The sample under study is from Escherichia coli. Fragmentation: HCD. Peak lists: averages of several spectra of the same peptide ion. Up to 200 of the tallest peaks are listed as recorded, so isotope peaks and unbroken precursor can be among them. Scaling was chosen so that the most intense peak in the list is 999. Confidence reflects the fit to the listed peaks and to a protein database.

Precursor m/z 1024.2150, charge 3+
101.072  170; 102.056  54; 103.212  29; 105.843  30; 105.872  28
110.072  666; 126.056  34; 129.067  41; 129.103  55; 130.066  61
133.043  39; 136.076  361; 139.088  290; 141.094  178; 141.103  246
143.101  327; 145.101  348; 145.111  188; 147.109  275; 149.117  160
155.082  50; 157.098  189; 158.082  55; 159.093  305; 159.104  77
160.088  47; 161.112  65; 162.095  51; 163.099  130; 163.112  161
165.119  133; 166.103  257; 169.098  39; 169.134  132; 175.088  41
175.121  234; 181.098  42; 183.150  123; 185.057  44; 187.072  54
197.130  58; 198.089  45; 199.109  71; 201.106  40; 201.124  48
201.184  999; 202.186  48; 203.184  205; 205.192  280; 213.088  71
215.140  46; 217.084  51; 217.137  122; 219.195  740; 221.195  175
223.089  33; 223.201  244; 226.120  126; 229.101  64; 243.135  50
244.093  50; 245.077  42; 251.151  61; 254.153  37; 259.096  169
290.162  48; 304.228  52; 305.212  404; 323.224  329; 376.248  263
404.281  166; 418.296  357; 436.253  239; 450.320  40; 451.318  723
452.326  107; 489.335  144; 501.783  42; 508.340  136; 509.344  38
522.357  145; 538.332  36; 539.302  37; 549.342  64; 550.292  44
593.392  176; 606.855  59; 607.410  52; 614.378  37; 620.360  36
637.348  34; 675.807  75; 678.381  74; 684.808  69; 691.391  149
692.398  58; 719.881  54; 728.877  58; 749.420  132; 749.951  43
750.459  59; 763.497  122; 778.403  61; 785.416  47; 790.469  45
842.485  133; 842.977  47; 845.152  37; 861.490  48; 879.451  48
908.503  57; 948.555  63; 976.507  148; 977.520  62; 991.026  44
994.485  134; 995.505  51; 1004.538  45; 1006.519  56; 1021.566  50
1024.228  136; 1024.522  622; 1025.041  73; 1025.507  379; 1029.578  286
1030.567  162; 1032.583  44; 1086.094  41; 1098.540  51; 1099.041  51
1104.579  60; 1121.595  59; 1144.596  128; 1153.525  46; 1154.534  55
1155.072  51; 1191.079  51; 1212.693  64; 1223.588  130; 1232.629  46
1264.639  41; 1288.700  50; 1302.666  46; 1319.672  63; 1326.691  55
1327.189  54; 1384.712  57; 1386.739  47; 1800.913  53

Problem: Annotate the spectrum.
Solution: y1 (451.318), Imm-H (110.072), whole tag (305.212), b1 (376.248), y3 (593.392), Imm-Q (101.072), b4 (691.391), b7 (976.507), y2 (522.357), b2 (489.335), y5 (763.497), y1 isotope (452.326), b10 (1319.672), b7 isotope (977.520), b8 (1104.579), b4 isotope (692.398), b11++ (728.877), Imm-E (102.056), b6 (861.490), b12++ (785.416), b10-NH3 (1302.666), b9 (1232.629), b5 (790.469)

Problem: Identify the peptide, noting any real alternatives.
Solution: [+304.2054]-AISDVADQQSHLSFDEFLAVAAK[+304.2054], very strong, 99%